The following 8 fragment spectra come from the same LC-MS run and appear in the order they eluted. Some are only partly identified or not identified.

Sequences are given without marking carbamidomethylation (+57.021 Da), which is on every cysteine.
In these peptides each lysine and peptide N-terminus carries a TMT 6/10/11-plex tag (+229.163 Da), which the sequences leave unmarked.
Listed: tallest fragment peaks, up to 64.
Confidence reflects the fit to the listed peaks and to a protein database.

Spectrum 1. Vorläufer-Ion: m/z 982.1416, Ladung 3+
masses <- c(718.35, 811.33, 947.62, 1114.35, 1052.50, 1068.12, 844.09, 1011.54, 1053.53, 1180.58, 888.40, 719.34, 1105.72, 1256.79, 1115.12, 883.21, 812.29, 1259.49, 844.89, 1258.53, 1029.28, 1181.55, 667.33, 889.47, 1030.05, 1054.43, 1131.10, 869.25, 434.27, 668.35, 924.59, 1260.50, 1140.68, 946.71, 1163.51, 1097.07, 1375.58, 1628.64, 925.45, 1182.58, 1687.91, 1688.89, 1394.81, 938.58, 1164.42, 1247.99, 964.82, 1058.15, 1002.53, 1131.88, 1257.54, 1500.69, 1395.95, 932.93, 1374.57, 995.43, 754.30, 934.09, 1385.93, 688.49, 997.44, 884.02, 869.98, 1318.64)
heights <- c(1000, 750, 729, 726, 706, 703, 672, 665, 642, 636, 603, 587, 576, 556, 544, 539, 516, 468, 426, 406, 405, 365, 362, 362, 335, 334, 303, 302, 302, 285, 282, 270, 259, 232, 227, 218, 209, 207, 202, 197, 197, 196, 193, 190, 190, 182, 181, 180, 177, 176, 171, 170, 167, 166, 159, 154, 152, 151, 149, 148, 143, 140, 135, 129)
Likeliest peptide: GFP[Oxidation]GNP[Oxidation]GP[Oxidation]P[Oxidation]GSP[Oxidation]GAAGHQGAIGSP[Oxidation]GPAGPR
Estimated confidence: doubtful, 35%
Could also be: none of these - leaning, 65%
Labelled peaks: b2 434.27; y7 667.33; b5 718.35; b5+i 719.34; y8 754.30; y9 811.33; y19(2+) 844.09; b17(2+) 883.21; b7 888.40; b7+i 889.47; y10 924.59; y10+i 925.45; b18(2+) 946.71; y11 995.43; y23(2+) 1029.28; y12 1052.50; y25(2+) or b9 1114.35; y13-NH3 1163.51; y13-NH3+i 1164.42; y13 1180.58; y13+i 1181.55; b11 1258.53; y15 1374.57; b29(2+) 1385.93

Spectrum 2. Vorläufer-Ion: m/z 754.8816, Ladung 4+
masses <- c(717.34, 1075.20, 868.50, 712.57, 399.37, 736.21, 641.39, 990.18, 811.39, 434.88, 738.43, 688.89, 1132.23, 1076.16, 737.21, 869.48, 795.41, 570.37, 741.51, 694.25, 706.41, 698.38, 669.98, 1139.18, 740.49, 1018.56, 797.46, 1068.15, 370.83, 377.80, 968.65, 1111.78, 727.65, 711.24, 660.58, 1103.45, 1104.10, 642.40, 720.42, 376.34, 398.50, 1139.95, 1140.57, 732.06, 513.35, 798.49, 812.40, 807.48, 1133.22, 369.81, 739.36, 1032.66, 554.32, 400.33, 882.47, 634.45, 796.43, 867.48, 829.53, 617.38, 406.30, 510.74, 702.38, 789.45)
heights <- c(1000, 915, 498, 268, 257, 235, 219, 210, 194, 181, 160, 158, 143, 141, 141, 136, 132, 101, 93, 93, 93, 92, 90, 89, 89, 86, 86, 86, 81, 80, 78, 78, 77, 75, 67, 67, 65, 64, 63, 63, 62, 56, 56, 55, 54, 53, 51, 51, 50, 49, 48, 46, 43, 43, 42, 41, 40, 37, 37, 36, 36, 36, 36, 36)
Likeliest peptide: no confident match

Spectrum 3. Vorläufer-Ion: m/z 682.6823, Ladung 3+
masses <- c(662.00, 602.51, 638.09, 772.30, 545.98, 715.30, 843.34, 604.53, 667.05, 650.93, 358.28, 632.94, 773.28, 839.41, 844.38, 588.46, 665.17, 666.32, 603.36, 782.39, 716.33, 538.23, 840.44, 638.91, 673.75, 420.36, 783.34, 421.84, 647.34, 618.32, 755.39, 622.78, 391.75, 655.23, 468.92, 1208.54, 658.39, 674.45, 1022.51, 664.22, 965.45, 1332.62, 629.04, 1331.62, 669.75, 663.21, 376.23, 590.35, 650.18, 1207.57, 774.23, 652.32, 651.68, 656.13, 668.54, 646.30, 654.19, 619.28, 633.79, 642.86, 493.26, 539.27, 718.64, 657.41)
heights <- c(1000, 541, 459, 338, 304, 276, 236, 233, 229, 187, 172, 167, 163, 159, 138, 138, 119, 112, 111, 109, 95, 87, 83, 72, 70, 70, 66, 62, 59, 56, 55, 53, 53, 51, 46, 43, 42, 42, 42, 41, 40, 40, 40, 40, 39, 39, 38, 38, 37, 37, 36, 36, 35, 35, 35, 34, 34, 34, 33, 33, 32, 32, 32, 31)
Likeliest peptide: GPPGPM[Oxidation]GPPGLAGPP[Oxidation]GESGR
Estimated confidence: doubtful, 15%
Could also be: GPPGP[Oxidation]MGPPGLAGPP[Oxidation]GESGR - doubtful, 15%; GPP[Oxidation]GPMGPPGLAGPP[Oxidation]GESGR - doubtful, 10%; none of these - tentative, 60%
Labelled peaks for the leading candidate: y7(2+) 358.28; b4 538.23; b4+i 539.27; b10(2+) 545.98; b11(2+) 602.51; y13(2+) 604.53; y6 618.32; y14(2+) 632.94; b12(2+) 638.09; y7 715.30; y7+i 716.33; y8 772.30; y8+i 773.28; b6 782.39; b7 839.41; b7+i 840.44; y9 843.34; y9+i 844.38; y13 1207.57; b13 1331.62; b13+i 1332.62

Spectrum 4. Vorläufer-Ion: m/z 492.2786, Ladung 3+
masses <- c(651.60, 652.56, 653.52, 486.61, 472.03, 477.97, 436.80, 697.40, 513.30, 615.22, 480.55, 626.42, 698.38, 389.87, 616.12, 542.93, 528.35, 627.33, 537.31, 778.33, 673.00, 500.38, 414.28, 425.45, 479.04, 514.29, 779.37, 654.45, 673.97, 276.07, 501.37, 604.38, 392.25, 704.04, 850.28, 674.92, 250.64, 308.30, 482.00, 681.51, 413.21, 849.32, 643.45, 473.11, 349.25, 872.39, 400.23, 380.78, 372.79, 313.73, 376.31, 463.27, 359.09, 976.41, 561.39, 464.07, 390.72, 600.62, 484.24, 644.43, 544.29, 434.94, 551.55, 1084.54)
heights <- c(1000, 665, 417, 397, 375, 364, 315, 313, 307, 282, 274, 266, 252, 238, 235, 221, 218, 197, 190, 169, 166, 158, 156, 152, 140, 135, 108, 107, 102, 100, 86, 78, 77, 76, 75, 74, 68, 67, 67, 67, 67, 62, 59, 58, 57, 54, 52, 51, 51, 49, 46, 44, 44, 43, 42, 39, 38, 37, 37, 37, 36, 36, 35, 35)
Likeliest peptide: VAILAYN[Deamidated]SHTR
Estimated confidence: fairly confident, 95%
Labelled peaks: y4(2+) 250.64; y2 276.07; y5(2+) 308.30; b5(2+) 349.25; y6(2+) 389.87; b2 400.23; y3 413.21; y7(2+) 425.45; prec-H2O(3+) 486.61; y4 500.38; b3 513.30; b3+i 514.29; y5 615.22; b4 626.42; b5 697.40; y6 778.33; y6+i 779.37; y7 849.32

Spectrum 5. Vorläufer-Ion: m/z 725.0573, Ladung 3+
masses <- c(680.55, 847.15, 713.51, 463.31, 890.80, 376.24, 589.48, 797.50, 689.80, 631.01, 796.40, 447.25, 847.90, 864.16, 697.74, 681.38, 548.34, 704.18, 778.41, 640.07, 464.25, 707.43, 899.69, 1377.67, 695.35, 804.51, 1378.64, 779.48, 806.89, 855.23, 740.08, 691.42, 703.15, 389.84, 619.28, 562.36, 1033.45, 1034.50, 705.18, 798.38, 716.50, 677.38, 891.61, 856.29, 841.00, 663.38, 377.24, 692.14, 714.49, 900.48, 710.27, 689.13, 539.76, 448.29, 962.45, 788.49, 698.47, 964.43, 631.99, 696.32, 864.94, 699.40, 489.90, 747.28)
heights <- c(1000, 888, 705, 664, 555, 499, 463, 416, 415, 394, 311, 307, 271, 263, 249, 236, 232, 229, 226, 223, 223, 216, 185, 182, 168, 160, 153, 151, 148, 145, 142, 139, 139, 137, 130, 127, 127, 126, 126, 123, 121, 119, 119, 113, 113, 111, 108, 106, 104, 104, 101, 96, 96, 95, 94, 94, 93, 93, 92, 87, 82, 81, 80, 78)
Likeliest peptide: STGGAP[Oxidation]TFNVTVTM[Oxidation]TAK
Estimated confidence: tentative, 50%
Could also be: none of these - tentative, 50%
Labelled peaks: y1 376.24; y1+i 377.24; y2 447.25; y2+i 448.29; y3 548.34; b10(2+) 589.48; b11-H2O(2+) 631.01; b11(2+) 640.07; y4-H2O 677.38; b12-H2O(2+) 680.55; b12(2+) 689.80; y4 695.35; y4+i 696.32; b13(2+) 740.08; y5-H2O 778.41; y5 796.40; b14-H2O(2+) 804.51; b15(2+) 864.16; b16(2+) 899.69; b8 964.43; b12 1377.67; b12+i 1378.64

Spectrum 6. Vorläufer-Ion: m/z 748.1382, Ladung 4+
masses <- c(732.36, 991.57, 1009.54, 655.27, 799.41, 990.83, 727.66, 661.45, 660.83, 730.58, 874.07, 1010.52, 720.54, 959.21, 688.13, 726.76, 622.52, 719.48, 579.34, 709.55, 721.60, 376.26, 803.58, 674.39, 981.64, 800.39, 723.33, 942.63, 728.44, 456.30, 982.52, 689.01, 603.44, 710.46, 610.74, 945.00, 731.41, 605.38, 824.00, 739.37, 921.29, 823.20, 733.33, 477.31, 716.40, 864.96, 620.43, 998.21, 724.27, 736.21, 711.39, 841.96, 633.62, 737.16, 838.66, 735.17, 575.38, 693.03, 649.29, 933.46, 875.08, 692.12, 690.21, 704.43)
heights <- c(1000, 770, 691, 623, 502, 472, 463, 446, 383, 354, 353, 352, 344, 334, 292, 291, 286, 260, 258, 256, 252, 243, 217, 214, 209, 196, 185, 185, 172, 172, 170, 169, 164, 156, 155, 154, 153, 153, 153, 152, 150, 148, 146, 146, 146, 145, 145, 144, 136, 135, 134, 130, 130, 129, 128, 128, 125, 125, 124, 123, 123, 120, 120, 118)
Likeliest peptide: SYVYGPIPHTFDRDW[Trp->Kynurenin]VAM[Oxidation]QTK
Estimated confidence: leaning, 80%
Could also be: none of these - doubtful, 20%
Labelled peaks: y1 376.26; y2 477.31; b3 579.34; y3 605.38; b9(2+) 622.52; b5 799.41; b5+i 800.39; y12(2+) 874.07; y13(2+) 942.63; y14(2+) 990.83; b7 1009.54; b7+i 1010.52

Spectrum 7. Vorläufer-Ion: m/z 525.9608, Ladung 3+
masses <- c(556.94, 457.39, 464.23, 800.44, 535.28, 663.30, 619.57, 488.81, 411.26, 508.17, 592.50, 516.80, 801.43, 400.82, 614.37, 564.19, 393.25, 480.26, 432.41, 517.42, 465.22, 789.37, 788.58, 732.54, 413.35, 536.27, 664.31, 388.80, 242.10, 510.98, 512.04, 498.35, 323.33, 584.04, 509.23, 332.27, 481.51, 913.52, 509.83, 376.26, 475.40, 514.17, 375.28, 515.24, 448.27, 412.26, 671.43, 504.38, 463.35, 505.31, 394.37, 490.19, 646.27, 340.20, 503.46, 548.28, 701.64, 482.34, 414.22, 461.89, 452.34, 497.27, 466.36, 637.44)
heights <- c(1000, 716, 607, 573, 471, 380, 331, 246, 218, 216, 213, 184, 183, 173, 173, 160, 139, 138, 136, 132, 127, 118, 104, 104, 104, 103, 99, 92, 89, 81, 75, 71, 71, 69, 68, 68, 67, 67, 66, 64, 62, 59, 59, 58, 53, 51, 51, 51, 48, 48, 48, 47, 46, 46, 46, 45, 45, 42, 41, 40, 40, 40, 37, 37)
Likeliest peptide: LATVGELQAAW[Dioxidation]R
Estimated confidence: fairly confident, 90%
Labelled peaks: y6(2+) 388.80; y2 393.25; y2+i 394.37; b6(2+) 400.82; b7(2+) 457.39; y3 464.23; y3+i 465.22; y4 535.28; y4+i 536.27; b9(2+) 556.94; b10(2+) 592.50; b4 614.37; y5-NH3 646.27; y5 663.30; y5+i 664.31; b5 671.43; b6 800.44; b6+i 801.43; b7 913.52

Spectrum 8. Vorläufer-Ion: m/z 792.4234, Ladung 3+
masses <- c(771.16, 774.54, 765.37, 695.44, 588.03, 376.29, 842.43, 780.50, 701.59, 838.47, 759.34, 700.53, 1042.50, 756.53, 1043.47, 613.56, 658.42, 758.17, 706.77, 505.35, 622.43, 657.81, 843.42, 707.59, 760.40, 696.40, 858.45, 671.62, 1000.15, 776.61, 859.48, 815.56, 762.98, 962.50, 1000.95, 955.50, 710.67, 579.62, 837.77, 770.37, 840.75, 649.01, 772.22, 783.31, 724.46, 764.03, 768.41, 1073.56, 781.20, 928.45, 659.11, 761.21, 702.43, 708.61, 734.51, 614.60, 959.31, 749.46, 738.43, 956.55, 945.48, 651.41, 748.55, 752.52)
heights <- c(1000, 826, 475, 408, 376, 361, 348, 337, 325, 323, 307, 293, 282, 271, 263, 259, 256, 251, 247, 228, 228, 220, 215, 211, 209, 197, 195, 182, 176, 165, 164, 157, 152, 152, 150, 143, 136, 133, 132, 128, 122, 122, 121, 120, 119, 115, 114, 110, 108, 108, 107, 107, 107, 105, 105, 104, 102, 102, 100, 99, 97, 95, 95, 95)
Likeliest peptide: not identified

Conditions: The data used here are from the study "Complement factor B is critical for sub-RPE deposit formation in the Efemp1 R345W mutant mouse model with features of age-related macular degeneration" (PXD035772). The sample was obtained from Mus musculus. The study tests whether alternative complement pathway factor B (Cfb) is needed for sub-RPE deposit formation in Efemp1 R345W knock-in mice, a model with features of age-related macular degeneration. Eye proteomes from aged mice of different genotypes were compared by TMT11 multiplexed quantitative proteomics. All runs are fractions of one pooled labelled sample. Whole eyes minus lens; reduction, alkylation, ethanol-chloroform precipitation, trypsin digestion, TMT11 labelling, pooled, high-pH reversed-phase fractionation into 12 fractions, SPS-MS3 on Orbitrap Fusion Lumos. Peptides were produced with trypsin as the protease. Which instrument and fragmentation? Orbitrap Fusion Lumos and CID. Fragment tolerance: 0.5 m/z.